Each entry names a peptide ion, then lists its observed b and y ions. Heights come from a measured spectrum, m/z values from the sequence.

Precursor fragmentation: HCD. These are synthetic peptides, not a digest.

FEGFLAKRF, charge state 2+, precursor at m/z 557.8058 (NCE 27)
166.086 3 y1
277.118 38 b2
322.187 6 y2
334.140 21 b3
391.240 6 y6++
419.750 68 y7++
450.282 9 y3
475.266 21 b8++
481.208 9 b4
484.272 59 y8++
521.319 32 y4
634.404 41 y5
781.472 12 y6
838.493 100 y7
967.536 12 y8

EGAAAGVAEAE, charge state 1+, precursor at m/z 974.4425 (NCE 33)
148.060 19 y1
187.071 19 b2
219.098 50 y2
258.108 67 b3
329.146 81 b4
348.140 14 y3
419.177 21 y4
457.204 100 b6
556.273 98 b7
575.267 14 y6
627.310 52 b8
717.341 7 y8
756.352 33 b9
827.389 12 b10

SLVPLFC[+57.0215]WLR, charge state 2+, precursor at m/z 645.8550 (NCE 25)
175.119 1 y1
201.123 40 b2
300.192 15 b3
474.282 1 y3
496.263 100 y7++
545.797 24 y8++
634.313 4 y4
781.381 8 y5
894.465 3 y6
991.518 94 y7
1090.587 6 y8

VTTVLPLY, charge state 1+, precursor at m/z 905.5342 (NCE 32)
182.081 3 y1
201.123 20 b2
295.165 19 y2
302.171 41 b3
392.218 100 y3
401.239 34 b4
505.302 23 y4
514.324 9 b5
611.376 3 b6
724.460 1 b7

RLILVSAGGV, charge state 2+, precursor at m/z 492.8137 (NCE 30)
118.086 80 y1
175.108 79 y2
232.129 49 y3
303.166 15 y4
341.734 12 b6++
383.277 11 b3
390.198 22 y5
405.763 20 b8++
496.361 31 b4
595.429 99 b5
682.461 44 b6
753.498 75 b7
810.520 90 b8
867.541 100 b9

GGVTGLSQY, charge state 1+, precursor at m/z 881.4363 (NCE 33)
115.050 3 b2
182.081 7 y1
214.119 25 b3
310.140 56 y2
315.166 65 b4
372.188 100 b5
397.172 54 y3
485.272 95 b6
510.256 13 y4
567.277 11 y5
572.304 45 b7
668.325 22 y6
700.362 14 b8

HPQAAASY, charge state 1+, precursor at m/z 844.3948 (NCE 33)
235.119 100 b2
269.113 12 y2
340.150 3 y3
363.178 14 b3
411.187 4 y4
434.215 16 b4
482.225 3 y5
505.252 19 b5
576.289 17 b6
610.283 9 y6
663.321 19 b7
707.336 41 y7

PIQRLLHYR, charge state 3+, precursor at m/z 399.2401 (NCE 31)
175.119 15 y1
211.144 3 b2
238.124 3 y3++
248.156 5 b4++
304.698 2 b5++
338.182 10 y2
429.259 4 y6++
429.769 2 b7++
475.241 15 y3
493.288 57 y7++
495.304 2 b4
549.830 100 y8++
588.325 6 y4
608.388 2 b5
701.409 7 y5
721.472 2 b6